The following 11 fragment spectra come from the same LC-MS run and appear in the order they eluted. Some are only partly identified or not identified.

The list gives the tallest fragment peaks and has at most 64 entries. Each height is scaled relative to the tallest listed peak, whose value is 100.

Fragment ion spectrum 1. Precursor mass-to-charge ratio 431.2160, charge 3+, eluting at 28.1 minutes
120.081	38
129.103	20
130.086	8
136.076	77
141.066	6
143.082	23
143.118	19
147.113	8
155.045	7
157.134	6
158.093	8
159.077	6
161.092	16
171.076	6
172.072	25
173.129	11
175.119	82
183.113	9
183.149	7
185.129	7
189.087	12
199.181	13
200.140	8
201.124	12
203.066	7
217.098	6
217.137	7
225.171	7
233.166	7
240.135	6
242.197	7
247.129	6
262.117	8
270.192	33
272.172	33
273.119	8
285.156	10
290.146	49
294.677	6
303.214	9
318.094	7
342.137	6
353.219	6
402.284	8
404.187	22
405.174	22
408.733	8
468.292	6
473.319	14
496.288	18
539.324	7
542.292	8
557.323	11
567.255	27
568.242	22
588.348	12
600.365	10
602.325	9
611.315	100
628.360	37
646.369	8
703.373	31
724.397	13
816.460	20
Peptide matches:
* RLPEDLYN(deam)DR, 98%
Calculated mass: 1290.6204 Da | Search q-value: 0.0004 | Precursor neutral mass: 1290.626 Da
Peak labels: 175.12 [y1] | 290.15 [y2] | 405.17 [y3] | 568.24 [y4] | 270.19 [b2] | 496.29 [b4] | 611.32 [b5] | 724.40 [b6] | 158.09 [y1-NH3] | 273.12 [y2-NH3] | 240.14 [b4-NH3++] | 242.20 [a2] | 468.29 [a4] | 136.08 [imm Y]

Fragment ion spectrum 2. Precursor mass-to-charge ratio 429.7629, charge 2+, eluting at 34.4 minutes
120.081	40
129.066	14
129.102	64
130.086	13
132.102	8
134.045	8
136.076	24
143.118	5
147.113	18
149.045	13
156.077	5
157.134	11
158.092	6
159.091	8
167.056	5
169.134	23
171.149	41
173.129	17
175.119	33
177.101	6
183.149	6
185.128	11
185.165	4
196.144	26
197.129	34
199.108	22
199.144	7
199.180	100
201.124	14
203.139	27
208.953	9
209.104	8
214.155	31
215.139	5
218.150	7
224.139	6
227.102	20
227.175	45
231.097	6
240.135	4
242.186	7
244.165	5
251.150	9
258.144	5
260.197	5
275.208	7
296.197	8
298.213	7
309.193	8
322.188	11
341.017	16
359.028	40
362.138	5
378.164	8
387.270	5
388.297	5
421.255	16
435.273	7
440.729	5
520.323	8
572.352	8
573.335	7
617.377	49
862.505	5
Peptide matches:
* QIPVVFR, 99%
Calculated mass: 857.5123 Da | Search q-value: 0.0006 | Precursor neutral mass: 857.511 Da
Peak labels: 175.12 [y1] | 322.19 [y2] | 421.26 [y3] | 520.32 [y4] | 617.38 [y5] | 309.19 [y5++] | 158.09 [y1-NH3] | 224.14 [b2-H2O] | 214.16 [a2] | 296.20 [internal PVV] | 120.08 [imm F]

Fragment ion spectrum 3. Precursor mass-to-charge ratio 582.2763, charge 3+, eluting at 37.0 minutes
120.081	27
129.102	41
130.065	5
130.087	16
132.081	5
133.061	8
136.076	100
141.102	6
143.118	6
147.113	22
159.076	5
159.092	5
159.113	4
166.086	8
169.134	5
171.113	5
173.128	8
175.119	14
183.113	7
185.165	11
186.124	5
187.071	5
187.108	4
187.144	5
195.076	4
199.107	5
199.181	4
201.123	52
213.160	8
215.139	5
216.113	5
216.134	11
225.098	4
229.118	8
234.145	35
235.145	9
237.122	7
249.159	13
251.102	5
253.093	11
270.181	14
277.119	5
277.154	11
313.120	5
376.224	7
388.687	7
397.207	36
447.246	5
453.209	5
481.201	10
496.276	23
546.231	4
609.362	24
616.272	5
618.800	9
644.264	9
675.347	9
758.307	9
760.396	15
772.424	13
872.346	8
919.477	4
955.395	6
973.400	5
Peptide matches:
* DLDHYNNTYLVYSK, 99%
Calculated mass: 1743.8104 Da | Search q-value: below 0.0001 | Precursor neutral mass: 1743.807 Da
Peak labels: 147.11 [y1] | 234.15 [y2] | 397.21 [y3] | 199.11 [y3++] | 496.28 [y4] | 609.36 [y5] | 772.42 [y6] | 229.12 [b2] | 481.20 [b4] | 644.26 [b5] | 758.31 [b6] | 872.35 [b7] | 973.40 [b8] | 129.10 [y1-H2O] | 130.09 [y1-NH3] | 216.13 [y2-H2O] | 955.40 [b8-H2O] | 616.27 [b10-H2O++] | 201.12 [a2] | 453.21 [a4] | 185.17 [internal LV-CO] | 213.16 [internal LV] | 225.10 [internal DH-CO] | 249.16 [internal YL-CO] | 251.10 [internal YS] | 253.09 [internal DH] | 277.15 [internal YL] | 376.22 [internal YLV] | 136.08 [imm Y]

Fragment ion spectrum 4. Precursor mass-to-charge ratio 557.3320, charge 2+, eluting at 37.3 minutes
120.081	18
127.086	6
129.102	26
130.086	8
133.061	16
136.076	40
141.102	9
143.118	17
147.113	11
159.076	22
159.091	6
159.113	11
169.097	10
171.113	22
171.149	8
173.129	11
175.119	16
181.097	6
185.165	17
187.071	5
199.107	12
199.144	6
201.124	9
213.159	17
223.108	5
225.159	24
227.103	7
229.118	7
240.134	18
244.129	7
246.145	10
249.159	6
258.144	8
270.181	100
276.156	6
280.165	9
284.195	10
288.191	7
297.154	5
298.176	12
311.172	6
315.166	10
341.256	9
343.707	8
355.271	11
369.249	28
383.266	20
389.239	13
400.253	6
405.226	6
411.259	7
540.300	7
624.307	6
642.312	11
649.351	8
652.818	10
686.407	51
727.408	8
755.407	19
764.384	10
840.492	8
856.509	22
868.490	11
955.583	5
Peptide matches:
* ASVGLPTVLEK, 99%
Calculated mass: 1112.6441 Da | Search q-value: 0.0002 | Precursor neutral mass: 1112.649 Da
Peak labels: 147.11 [y1] | 276.16 [y2] | 389.24 [y3] | 686.41 [y6] | 343.71 [y6++] | 400.25 [y7++] | 856.51 [y8] | 955.58 [y9] | 159.08 [b2] | 258.14 [b3] | 315.17 [b4] | 129.10 [y1-H2O] | 130.09 [y1-NH3] | 240.13 [b3-H2O] | 297.15 [b4-H2O] | 244.13 [internal SVG] | 270.18 [internal VGL] | 280.17 [internal PTV-H2O] | 298.18 [internal PTV] | 411.26 [internal LPTV] | 540.30 [internal PTVLE]

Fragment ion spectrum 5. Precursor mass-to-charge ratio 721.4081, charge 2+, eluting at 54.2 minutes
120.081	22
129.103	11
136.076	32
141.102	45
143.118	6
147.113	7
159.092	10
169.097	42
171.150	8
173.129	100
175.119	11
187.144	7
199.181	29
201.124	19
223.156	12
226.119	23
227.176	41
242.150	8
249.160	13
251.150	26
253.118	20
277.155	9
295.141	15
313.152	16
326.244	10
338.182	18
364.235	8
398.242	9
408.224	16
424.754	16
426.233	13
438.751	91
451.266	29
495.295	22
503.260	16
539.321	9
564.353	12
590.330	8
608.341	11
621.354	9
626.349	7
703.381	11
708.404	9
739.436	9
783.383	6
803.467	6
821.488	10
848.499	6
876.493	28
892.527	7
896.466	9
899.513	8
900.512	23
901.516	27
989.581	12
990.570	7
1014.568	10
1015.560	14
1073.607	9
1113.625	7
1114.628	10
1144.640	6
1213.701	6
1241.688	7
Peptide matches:
* SLPAGSLISLHIYA, 99%
Calculated mass: 1440.7977 Da | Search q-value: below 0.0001 | Precursor neutral mass: 1440.802 Da
Peak labels: 253.12 [y2] | 503.26 [y4] | 703.38 [y6] | 1073.61 [y10] | 1144.64 [y11] | 1241.69 [y12] | 621.35 [y12++] | 201.12 [b2] | 426.23 [b5] | 626.35 [b7] | 739.44 [b8] | 408.22 [b5-H2O] | 608.34 [b7-H2O] | 173.13 [a2] | 398.24 [a5] | 226.12 [internal PAG] | 313.15 [internal PAGS] | 338.18 [internal SLH] | 364.24 [internal LHI] | 451.27 [internal ISLH] | 539.32 [internal PAGSLI] | 136.08 [imm Y]

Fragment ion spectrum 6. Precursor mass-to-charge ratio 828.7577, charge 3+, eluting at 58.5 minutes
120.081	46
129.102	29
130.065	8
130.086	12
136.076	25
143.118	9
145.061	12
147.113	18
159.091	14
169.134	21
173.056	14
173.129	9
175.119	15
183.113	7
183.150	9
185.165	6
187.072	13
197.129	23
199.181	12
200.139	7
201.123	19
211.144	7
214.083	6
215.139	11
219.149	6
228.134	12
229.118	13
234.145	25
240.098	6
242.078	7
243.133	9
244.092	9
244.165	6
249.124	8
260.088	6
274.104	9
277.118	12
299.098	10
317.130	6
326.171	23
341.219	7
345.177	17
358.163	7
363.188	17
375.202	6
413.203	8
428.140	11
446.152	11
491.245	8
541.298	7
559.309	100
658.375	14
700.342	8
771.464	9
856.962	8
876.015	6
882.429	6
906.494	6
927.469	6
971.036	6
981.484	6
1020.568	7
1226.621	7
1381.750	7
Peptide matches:
* DGSGEVQVWRIEDLELVPVESK, 99%
Calculated mass: 2483.2544 Da | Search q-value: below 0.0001 | Precursor neutral mass: 2483.251 Da
Peak labels: 147.11 [y1] | 234.15 [y2] | 363.19 [y3] | 559.31 [y5] | 658.38 [y6] | 771.46 [y7] | 856.96 [y14++] | 906.49 [y15++] | 173.06 [b2] | 260.09 [b3] | 446.15 [b5] | 129.10 [y1-H2O] | 130.09 [y1-NH3] | 345.18 [y3-H2O] | 541.30 [y5-H2O] | 242.08 [b3-H2O] | 299.10 [b4-H2O] | 428.14 [b5-H2O] | 145.06 [a2] | 274.10 [internal SGE] | 326.17 [internal PVE] | 358.16 [internal IED] | 413.20 [internal PVES] | 159.09 [imm W]

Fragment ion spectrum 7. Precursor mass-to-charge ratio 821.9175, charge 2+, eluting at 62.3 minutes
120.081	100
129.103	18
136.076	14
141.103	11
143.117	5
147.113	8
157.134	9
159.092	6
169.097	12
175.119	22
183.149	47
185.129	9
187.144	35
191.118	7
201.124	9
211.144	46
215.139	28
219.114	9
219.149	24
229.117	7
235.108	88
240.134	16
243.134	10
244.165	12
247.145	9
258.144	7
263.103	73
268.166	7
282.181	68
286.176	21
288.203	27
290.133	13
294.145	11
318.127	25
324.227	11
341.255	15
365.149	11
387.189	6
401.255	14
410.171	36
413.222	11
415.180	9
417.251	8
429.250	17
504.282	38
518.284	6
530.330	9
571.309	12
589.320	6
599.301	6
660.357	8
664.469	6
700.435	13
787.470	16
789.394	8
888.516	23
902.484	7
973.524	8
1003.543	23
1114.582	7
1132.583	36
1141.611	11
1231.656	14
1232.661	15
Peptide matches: unknown
Precursor neutral mass: 1641.820 Da

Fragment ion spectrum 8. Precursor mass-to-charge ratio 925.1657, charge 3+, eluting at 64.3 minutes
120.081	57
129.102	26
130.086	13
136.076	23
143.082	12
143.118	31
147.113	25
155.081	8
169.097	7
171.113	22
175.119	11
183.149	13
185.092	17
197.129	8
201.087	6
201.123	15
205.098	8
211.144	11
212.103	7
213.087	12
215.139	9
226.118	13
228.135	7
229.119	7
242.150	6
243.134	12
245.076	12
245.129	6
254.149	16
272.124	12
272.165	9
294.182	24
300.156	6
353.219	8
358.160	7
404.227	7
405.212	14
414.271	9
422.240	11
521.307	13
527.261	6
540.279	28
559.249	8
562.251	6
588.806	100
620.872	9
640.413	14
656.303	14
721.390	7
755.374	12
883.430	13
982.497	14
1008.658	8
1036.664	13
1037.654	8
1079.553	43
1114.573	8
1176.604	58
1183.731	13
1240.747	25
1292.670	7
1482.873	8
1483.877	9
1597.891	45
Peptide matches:
* GITVIRPLSVFGLEDPPGGFAEVQFK, 99%
Calculated mass: 2772.4851 Da | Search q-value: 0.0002 | Precursor neutral mass: 2772.475 Da
Peak labels: 147.11 [y1] | 294.18 [y2] | 422.24 [y3] | 521.31 [y4] | 721.39 [y6] | 982.50 [y9] | 1079.55 [y10] | 540.28 [y10++] | 1176.60 [y11] | 588.81 [y11++] | 171.11 [b2] | 272.17 [b3] | 640.41 [b6] | 1036.66 [b10] | 1183.73 [b11] | 1240.75 [b12] | 620.87 [b12++] | 1482.87 [b14] | 1597.89 [b15] | 129.10 [y1-H2O] | 130.09 [y1-NH3] | 404.23 [y3-H2O] | 405.21 [y3-NH3] | 254.15 [b3-H2O] | 353.22 [b4-H2O] | 143.12 [a2] | 1008.66 [a10] | 155.08 [internal PG] | 183.15 [internal PL-CO] | 185.09 [internal DP-CO] | 197.13 [internal IT-H2O] | 201.09 [internal AE] | 201.12 [internal TV] | 205.10 [internal FG] | 211.14 [internal PL] | 212.10 [internal PGG] | 213.09 [internal DP] | 215.14 [internal IT] | 228.14 [internal VQ] | 229.12 [internal EV] | 243.13 [internal LE] | 245.08 [internal ED] | 300.16 [internal GLE] | 358.16 [internal LED] | 527.26 [internal PPGGFA] | 559.25 [internal PGGFAE] | 120.08 [imm F] | 1483.88 [b14 isotope]

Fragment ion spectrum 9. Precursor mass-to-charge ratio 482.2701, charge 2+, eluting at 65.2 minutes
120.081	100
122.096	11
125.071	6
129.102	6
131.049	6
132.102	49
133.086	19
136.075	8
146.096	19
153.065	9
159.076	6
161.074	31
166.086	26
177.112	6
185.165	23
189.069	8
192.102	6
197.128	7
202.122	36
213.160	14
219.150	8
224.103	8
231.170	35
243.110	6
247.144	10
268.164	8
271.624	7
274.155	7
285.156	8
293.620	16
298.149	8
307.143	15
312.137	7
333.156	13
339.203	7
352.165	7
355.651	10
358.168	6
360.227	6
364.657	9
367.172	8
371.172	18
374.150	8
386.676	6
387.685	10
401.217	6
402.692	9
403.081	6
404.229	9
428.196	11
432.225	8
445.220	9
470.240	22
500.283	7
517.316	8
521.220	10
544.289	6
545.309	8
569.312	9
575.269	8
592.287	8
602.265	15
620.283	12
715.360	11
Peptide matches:
* GMGGAFVLVL, 99%
Calculated mass: 962.5259 Da | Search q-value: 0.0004 | Precursor neutral mass: 962.526 Da
Peak labels: 132.10 [y1] | 231.17 [y2] | 189.07 [b2] | 374.15 [b5] | 521.22 [b6] | 620.28 [b7] | 213.16 [y2-H2O] | 602.27 [b7-H2O] | 715.36 [b8-H2O] | 161.07 [a2] | 592.29 [a7] | 333.16 [internal GGAF] | 360.23 [internal FVL] | 120.08 [imm F]

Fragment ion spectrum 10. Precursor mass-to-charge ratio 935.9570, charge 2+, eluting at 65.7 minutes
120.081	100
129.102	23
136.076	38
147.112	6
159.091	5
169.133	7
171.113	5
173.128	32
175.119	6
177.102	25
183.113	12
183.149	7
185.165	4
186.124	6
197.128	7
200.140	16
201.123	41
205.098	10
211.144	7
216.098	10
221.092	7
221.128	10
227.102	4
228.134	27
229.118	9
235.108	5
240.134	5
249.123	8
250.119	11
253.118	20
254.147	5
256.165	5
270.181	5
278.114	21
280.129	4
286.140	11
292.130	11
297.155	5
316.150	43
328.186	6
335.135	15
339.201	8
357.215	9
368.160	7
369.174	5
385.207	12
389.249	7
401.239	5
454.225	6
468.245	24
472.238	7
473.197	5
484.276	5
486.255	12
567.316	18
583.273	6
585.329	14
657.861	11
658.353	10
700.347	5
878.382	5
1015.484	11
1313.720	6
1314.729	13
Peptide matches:
* TVDIGVVTAEDALNYGFS, 90%
Calculated mass: 1869.8996 Da | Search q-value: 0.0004 | Precursor neutral mass: 1869.899 Da
Peak labels: 253.12 [y2] | 201.12 [b2] | 316.15 [b3] | 486.26 [b5] | 585.33 [b6] | 235.11 [y2-H2O] | 292.13 [y3-H2O] | 183.11 [b2-H2O] | 468.25 [b5-H2O] | 567.32 [b6-H2O] | 173.13 [a2] | 171.11 [internal IG] | 177.10 [internal GF-CO] | 200.14 [internal LN-CO] | 205.10 [internal GF] | 221.09 [internal YG] | 228.13 [internal LN] | 229.12 [internal DI] | 250.12 [internal NY-CO] | 256.17 [internal GVV] | 270.18 [internal IGV] | 278.11 [internal NY] | 286.14 [internal DIG] | 328.19 [internal VDI] | 335.14 [internal NYG] | 357.22 [internal GVVT] | 368.16 [internal YGF] | 385.21 [internal VDIG] | 120.08 [imm F] | 136.08 [imm Y]

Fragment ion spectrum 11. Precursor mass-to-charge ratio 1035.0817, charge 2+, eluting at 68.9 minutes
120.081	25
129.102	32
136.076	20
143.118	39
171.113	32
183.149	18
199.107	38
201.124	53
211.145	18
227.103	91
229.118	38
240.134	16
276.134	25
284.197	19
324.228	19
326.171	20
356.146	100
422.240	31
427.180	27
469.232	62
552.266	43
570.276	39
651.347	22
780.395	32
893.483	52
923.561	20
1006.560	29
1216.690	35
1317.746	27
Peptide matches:
* GLLPEELTPLILETQKQF, 99%
Calculated mass: 2068.1456 Da | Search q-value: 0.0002 | Precursor neutral mass: 2068.149 Da
Peak labels: 422.24 [y3] | 651.35 [y5] | 780.40 [y6] | 893.48 [y7] | 1006.56 [y8] | 1216.69 [y10] | 1317.75 [y11] | 171.11 [b2] | 284.20 [b3] | 276.13 [y2-H2O] | 143.12 [a2] | 324.23 [internal LLP] | 356.15 [internal PEE] | 469.23 [internal LPEE] | 570.28 [internal PEELT] | 120.08 [imm F]

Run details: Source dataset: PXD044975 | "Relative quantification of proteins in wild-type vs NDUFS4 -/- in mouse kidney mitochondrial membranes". organism=Mus musculus. Sample conditions: material: kidney mitochondrial membranes; genotype: wild type; health: healthy; time: age 4-5 weeks. Digestion protease: trypsin. MS/MS on Q Exactive HF, fragmentation by HCD.